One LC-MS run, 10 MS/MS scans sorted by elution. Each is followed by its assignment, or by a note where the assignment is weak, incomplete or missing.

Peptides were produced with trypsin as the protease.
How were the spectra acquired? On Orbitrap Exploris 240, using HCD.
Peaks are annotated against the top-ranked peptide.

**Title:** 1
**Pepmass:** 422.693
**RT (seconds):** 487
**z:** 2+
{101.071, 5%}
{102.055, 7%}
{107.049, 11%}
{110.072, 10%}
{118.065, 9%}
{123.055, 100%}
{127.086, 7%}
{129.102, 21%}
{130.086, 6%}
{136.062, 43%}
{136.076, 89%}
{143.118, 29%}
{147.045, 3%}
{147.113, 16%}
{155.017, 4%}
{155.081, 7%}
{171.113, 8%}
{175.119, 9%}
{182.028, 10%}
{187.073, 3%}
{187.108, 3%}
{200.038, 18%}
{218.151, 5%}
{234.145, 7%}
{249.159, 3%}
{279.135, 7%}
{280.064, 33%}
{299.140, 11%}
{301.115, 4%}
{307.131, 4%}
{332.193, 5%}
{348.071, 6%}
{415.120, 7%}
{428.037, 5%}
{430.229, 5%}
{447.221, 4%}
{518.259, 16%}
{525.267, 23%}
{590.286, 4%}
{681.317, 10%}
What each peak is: 147.113 [y_1]; 218.151 [y_2]; 332.193 [y_3]; 447.221 [y_4]; 518.259 [y_5]; 681.317 [y_6]; 129.102 [y_1-H2O]; 130.086 [y_1-NH3]; 299.140 [a_2]; 301.115 [ADN internal]; 136.076 [immonium Y]
ID: YYADNAK - 90%

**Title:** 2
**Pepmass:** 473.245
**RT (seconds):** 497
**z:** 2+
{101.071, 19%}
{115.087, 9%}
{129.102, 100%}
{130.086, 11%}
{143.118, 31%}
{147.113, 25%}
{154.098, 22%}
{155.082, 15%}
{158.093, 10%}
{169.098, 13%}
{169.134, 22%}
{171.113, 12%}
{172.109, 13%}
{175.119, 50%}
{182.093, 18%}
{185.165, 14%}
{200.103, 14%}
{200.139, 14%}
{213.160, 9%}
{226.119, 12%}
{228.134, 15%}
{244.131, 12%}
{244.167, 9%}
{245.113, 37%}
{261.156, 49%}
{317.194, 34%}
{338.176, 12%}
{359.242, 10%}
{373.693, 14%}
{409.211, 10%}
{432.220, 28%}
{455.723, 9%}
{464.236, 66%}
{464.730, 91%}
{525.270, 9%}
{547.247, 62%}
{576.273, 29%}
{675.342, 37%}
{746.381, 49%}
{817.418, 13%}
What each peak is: 147.113 [y_1]; 746.381 [y_6]; 373.693 [y_6++]; 817.418 [y_7]; 409.211 [y_7++]; 200.103 [b_2]; 129.102 [y_1-H2O]; 130.086 [y_1-NH3]; 182.093 [b_2-H2O]; 101.071 [a_1]; 172.109 [a_2]; 464.236 [p-H2O++]; 464.730 [p-NH3++]
ID: QAWEGQVK - 35%

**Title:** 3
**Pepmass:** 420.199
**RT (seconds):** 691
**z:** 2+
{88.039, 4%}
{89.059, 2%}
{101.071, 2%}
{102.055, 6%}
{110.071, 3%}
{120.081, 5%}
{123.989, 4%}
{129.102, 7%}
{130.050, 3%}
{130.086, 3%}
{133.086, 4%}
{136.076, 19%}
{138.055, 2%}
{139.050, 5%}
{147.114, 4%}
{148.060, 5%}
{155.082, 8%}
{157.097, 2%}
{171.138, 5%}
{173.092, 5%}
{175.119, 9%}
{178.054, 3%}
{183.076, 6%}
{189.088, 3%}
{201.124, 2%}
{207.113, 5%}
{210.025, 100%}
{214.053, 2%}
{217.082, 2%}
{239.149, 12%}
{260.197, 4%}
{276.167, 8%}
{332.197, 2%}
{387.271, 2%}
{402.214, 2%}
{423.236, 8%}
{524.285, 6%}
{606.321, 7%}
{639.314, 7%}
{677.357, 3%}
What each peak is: 175.119 [y_1]; 276.167 [y_2]; 423.236 [y_3]; 524.285 [y_4]; 639.314 [y_5]; 183.076 [b_2-H2O]; 102.055 [a_1]; 173.092 [a_2]; 88.039 [immonium D]; 120.081 [immonium F]
ID: EADTFTR - 99%

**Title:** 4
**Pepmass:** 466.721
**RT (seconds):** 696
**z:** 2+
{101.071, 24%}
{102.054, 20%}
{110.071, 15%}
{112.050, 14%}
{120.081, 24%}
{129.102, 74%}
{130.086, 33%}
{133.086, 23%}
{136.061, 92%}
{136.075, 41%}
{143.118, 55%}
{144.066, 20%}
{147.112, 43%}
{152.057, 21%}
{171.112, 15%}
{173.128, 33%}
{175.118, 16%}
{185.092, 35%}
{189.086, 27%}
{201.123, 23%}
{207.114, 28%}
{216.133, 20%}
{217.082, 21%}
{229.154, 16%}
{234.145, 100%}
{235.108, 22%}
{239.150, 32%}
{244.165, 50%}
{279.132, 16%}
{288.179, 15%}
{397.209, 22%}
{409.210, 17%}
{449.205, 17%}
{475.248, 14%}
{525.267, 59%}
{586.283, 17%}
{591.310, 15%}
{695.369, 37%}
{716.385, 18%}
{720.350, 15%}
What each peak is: 147.112 [y_1]; 244.165 [y_2]; 591.310 [y_5]; 720.350 [y_6]; 409.210 [y_7++]; 129.102 [y_1-H2O]; 130.086 [y_1-NH3]; 185.092 [a_2]; 102.054 [immonium E]
ID: DPETM(ox)VPK - 80%

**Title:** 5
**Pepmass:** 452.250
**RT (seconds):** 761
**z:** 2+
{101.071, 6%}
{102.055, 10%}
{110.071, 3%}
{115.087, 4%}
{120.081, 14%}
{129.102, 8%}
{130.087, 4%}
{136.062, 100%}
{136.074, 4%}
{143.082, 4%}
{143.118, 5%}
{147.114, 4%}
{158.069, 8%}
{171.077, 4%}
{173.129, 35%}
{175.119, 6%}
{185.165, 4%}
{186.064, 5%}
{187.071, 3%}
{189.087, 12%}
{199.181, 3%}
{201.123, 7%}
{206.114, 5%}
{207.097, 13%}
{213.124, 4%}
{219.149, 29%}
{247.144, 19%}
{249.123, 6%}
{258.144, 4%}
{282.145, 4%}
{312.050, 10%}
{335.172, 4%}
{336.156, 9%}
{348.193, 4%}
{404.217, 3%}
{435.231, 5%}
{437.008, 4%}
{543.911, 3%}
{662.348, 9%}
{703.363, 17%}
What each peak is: 175.119 [y_1]; 662.348 [y_6]; 143.082 [b_2]; 115.087 [a_2]; 102.055 [immonium E]
ID: AAVSAIESR - 65%

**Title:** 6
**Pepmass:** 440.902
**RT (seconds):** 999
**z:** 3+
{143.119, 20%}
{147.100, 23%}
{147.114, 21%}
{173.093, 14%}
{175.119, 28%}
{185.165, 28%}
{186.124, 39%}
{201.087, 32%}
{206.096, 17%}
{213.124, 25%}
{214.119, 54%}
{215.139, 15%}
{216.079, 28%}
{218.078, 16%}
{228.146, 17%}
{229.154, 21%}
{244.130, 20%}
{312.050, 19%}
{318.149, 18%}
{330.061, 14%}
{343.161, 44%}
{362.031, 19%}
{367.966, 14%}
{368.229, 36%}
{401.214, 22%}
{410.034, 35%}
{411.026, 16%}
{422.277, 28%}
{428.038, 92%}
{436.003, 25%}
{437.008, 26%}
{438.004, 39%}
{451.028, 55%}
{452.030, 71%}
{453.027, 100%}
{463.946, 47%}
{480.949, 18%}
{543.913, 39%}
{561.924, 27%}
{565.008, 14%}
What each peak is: none
ID: no reliable match

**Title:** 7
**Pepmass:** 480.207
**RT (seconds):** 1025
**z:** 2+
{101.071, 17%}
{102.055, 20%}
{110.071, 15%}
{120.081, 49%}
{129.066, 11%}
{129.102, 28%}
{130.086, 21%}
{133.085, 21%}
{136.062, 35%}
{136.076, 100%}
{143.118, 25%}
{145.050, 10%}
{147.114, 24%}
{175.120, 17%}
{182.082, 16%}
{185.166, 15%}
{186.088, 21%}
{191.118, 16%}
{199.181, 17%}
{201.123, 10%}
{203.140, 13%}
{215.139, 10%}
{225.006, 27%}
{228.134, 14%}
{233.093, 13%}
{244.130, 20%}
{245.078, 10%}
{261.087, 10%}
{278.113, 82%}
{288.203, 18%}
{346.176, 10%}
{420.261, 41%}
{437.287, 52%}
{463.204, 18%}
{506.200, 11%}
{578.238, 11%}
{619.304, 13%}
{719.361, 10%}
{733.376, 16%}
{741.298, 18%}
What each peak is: 175.120 [y_1]; 463.204 [y_4]; 578.238 [y_5]; 741.298 [y_6]; 191.118 [a_2]; 120.081 [immonium F]; 136.076 [immonium Y]
ID: AFYDAGC(cam)R - 99%

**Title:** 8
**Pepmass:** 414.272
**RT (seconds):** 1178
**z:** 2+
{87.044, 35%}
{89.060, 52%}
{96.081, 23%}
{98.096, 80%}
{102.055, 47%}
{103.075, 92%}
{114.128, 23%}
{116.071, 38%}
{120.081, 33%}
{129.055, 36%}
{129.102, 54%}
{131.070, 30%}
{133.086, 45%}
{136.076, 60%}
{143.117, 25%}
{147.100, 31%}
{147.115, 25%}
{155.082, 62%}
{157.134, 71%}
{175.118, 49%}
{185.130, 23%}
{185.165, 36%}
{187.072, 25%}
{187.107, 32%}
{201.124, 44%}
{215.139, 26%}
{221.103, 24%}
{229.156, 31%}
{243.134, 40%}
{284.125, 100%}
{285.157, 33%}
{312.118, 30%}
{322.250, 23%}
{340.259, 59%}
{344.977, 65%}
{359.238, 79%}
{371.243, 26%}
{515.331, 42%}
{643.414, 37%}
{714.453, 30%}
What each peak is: 147.115 [y_1]; 643.414 [y_7]; 714.453 [y_8]; 185.130 [b_2]; 129.102 [y_1-H2O]; 157.134 [a_2]
ID: LAGGVAVIK - 25%; alternatively LLLEALR - 10%; alternatively LLIEALR - 10%; alternatively LLLEAIR - 10%

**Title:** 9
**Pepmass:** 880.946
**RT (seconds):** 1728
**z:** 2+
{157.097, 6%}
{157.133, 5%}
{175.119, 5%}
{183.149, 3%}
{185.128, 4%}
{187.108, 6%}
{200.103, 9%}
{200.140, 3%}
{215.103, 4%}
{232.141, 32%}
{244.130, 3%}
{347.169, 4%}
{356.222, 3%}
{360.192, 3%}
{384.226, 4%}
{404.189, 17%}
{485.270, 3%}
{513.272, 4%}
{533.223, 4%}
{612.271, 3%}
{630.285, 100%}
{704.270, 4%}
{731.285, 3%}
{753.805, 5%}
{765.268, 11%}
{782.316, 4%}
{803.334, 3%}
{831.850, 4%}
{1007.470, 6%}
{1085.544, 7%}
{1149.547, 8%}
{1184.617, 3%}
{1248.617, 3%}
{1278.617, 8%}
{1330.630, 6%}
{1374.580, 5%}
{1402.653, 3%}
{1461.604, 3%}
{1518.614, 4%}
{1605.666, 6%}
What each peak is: 1149.547 [y_10]; 1248.617 [y_11]; 200.103 [b_3]; 513.272 [b_6]; 1085.544 [y_10-CH4SO]; 1184.617 [y_11-CH4SO]; 485.270 [a_6]
ID: AAGAELVGM(ox)EDLAEQIK - 60%

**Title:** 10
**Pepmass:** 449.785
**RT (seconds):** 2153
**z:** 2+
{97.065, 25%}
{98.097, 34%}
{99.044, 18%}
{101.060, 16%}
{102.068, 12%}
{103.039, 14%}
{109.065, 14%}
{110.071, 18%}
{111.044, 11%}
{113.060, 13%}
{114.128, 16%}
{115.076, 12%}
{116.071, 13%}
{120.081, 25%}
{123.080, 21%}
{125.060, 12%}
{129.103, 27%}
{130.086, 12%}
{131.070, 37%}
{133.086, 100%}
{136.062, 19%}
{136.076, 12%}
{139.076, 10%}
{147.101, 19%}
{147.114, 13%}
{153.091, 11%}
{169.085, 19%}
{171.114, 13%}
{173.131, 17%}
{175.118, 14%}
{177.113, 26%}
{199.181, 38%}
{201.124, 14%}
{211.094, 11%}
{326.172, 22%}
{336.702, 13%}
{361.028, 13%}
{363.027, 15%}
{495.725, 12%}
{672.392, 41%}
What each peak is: 147.114 [y_1]; 672.392 [y_6]; 336.702 [y_6++]; 129.103 [y_1-H2O]; 130.086 [y_1-NH3]; 199.181 [a_2]
ID: ILPDLLSK - 90%